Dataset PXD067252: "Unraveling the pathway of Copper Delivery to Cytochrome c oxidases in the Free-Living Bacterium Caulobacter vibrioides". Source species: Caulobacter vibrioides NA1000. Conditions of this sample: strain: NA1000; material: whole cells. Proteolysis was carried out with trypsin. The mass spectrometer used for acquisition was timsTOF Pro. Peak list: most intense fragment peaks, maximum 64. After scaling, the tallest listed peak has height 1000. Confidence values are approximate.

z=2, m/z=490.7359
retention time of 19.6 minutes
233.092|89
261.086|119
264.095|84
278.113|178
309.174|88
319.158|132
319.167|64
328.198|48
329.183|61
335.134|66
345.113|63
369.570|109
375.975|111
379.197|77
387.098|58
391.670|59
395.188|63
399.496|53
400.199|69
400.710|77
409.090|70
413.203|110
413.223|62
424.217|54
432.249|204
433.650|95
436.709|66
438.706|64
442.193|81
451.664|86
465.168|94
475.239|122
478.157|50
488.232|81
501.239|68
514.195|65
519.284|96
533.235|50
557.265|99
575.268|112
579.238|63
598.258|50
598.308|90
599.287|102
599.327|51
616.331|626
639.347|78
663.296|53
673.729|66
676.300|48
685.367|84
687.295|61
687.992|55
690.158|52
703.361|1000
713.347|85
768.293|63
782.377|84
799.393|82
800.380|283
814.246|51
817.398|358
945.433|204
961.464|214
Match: YNSPSLDGK - confident
Elemental formula: C42H65N11O16
Matched intensity: 46%
Cleavages seen: 6 of 8
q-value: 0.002
Protein match: Conserved hypothetical cytosolic protein (CCNA_01139, A0A0H3C6K4)
Protein positions: 398-406
Observed mass: 979.457 Da
Specificity: one end was not made by the enzyme
Stretches of unproven order: D7-K9
Ions assigned:
261.086	b2-17
278.113	b2
319.158	y3
400.199	y8-18^2
413.203	PSLD internal
432.249	y4
519.284	y5
598.308	y6-18
616.331	y6
703.361	y7
799.393	y8-18
800.380	y8-17
817.398	y8